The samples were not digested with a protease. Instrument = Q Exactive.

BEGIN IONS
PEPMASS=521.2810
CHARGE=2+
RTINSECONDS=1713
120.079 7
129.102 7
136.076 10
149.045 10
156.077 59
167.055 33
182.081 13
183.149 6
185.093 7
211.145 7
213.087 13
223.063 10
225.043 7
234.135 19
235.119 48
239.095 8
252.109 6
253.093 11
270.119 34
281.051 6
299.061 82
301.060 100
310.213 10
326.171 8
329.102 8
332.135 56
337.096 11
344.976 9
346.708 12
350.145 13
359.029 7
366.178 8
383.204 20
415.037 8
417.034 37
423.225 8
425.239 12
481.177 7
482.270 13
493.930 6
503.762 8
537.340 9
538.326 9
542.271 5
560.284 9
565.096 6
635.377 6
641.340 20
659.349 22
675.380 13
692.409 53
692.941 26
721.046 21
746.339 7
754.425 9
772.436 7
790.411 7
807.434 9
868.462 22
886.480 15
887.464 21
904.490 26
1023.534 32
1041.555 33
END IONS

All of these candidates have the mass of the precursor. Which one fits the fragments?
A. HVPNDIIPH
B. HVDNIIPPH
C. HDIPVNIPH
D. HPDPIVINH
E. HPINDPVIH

It is D, HPDPIVINH.

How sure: 99%
What each peak is: 156.08 is y1, 332.14 is b3-18, 692.41 is y6, 235.12 is b2, 270.12 is y2, 904.49 is y8, 868.46 is b8-18, 659.35 is b6, 887.46 is y8-17, 641.34 is b6-18, 383.20 is y3, 886.48 is b8, 675.38 is y6-17, 350.15 is b3, 482.27 is y4, 213.09 is PD internal, 425.24 is DPIV internal, 346.71 is y6^2+, 253.09 is y2-17, 310.21 is PIV internal, 807.43 is y7, 560.28 is b5, 537.34 is PIVIN internal, 754.43 is b7-18, 326.17 is DPI internal, 366.18 is y3-17, 423.23 is PDPI internal, 790.41 is y7-17, 772.44 is b7, 211.15 is PI internal, 185.09 is PD-28 internal, 635.38 is PDPIVI internal, 252.11 is y2-18, 183.15 is PI-28 internal, 542.27 is b5-18